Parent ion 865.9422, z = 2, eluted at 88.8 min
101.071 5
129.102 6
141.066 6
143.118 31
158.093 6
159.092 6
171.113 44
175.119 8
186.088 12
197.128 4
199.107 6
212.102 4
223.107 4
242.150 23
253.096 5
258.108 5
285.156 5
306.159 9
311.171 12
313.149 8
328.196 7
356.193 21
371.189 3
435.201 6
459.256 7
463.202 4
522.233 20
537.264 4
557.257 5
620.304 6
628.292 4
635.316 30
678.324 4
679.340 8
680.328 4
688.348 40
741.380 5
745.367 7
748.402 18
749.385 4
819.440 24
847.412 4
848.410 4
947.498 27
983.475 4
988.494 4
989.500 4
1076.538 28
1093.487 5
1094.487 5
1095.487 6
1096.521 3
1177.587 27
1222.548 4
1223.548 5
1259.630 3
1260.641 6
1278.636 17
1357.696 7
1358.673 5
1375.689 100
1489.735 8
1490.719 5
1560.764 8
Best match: AVANPTTEQAILSEMR
Conf.: 99%
Theoretical neutral mass: 1729.8669 Da
Mass error: +1.7 ppm
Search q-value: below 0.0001
Neutral mass: 1729.870 Da
Assigned peaks:
101.071 5 Q immonium
129.102 6 ?
141.066 6 ?
143.118 31 a2
158.093 6 y1-NH3
159.092 6 ?
171.113 44 b2
175.119 8 y1
186.088 12 internal AN
197.128 4 ?
199.107 6 internal PT
212.102 4 internal NP
223.107 4 ?
242.150 23 b3
253.096 5 ?
258.108 5 internal EQ
285.156 5 internal VAN
306.159 9 y2
311.171 12 ?
313.149 8 internal NPT
328.196 7 a4
356.193 21 b4
371.189 3 ?
435.201 6 y3
459.256 7 ?
463.202 4 ?
522.233 20 y4
537.264 4 b6-NH3
557.257 5 internal PTTEQ
620.304 6 ?
628.292 4 internal PTTEQA
635.316 30 y5
678.324 4 ?
679.340 8 y12-H2O++
680.328 4 ?
688.348 40 y12++
741.380 5 ?
745.367 7 y13++
748.402 18 y6
749.385 4 ?
819.440 24 y7
847.412 4 ?
848.410 4 ?
947.498 27 y8
983.475 4 b10
988.494 4 ?
989.500 4 ?
1076.538 28 y9
1093.487 5 ?
1094.487 5 ?
1095.487 6 ?
1096.521 3 ?
1177.587 27 y10
1222.548 4 ?
1223.548 5 ?
1259.630 3 ?
1260.641 6 ?
1278.636 17 y11
1357.696 7 ?
1358.673 5 y12-NH3
1375.689 100 y12
1489.735 8 y13
1490.719 5 ?
1560.764 8 y14

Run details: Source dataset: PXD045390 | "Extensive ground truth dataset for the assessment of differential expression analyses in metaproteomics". Digestion of the proteins employed trypsin. MS/MS on Orbitrap Exploris 480, fragmentation by HCD.